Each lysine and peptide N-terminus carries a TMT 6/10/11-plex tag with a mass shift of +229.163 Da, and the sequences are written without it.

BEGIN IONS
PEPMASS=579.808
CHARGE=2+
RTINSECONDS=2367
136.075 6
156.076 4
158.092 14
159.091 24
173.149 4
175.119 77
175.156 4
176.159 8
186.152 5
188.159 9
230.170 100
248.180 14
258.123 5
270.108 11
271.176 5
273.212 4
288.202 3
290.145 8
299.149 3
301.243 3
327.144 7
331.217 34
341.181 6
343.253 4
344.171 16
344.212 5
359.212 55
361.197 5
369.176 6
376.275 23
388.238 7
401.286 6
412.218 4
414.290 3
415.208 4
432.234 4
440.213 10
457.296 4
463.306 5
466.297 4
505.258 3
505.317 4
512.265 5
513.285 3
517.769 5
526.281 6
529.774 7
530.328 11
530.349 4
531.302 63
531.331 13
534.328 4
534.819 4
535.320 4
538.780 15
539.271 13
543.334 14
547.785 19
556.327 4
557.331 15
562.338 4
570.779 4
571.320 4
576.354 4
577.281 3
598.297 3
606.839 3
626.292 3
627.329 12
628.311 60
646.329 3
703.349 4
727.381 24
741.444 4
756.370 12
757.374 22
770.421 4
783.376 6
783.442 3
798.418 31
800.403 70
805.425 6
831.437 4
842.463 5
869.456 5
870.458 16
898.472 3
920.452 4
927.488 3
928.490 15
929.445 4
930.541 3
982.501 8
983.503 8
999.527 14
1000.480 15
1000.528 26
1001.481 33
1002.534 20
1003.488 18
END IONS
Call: EPGDVAWR
Posterior probability: 99%
Molecular formula: C49[13C]4H80N13[15N]O15 | Explained intensity: 52% | Measured neutral mass: 1157.601 Da
Peak labels: 230.170 tag ion; 175.119 y1; 800.403 y7; 531.302 y4; 628.311 b4; 359.212 b1; 331.217 a1; 798.418 b6; 159.091 immonium W; 727.381 b5; 344.171 y2-17; 158.092 y1-17; 270.108 PGD internal; 440.213 PGDVA internal; 369.176 PGDV internal; 783.376 y7-17; 258.123 AW internal; 361.197 y2; 770.421 a6; 432.234 y3; 415.208 y3-17; 703.349 y6; 646.329 y5; 626.292 PGDVAW internal; 513.285 b3

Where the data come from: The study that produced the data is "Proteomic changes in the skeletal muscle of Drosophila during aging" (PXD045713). In terms of species, the sample is from Drosophila melanogaster. Sample conditions: run type: fraction series; strain: w1118; material: thorax (skeletal muscle), male; mixed conditions: age 1 week and 8 weeks; fraction: 4. Protease for the digest: trypsin. Fragment spectra were generated by HCD and measured on Orbitrap Fusion.